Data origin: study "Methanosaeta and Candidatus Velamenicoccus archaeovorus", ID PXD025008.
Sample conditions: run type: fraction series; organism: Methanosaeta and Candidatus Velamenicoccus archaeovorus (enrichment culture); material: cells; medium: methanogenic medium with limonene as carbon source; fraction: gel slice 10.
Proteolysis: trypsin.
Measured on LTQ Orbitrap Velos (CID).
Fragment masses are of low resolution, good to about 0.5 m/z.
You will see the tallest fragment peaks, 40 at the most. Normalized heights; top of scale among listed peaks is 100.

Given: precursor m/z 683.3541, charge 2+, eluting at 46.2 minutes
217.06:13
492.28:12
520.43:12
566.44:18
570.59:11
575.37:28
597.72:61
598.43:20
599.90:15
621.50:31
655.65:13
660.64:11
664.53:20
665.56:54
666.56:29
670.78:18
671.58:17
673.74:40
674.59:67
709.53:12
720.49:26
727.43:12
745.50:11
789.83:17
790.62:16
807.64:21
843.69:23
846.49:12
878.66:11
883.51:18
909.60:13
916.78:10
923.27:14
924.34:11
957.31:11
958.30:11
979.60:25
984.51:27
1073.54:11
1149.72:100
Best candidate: DTGITASVTFRPT
Reliability: 0.99
Other candidates: n/a
Mods: none
Elemental formula: C59H96N16O21
Explained intensity: 41%
Bond coverage: 7 of 12
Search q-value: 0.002
Termini: one end was not made by the enzyme
Annotated peaks:
- y4, 520.43
- y5, 621.50
- y6, 720.49
- y7, 807.64
- y8, 878.66
- y9, 979.60
- y11, 1149.72
- b8, 745.50
- b9, 846.49
- b8-H2O, 727.43
- y2 or b2, 217.06
- y11 2+ or b11 2+, 575.37
- prec-H2O 2+, 674.59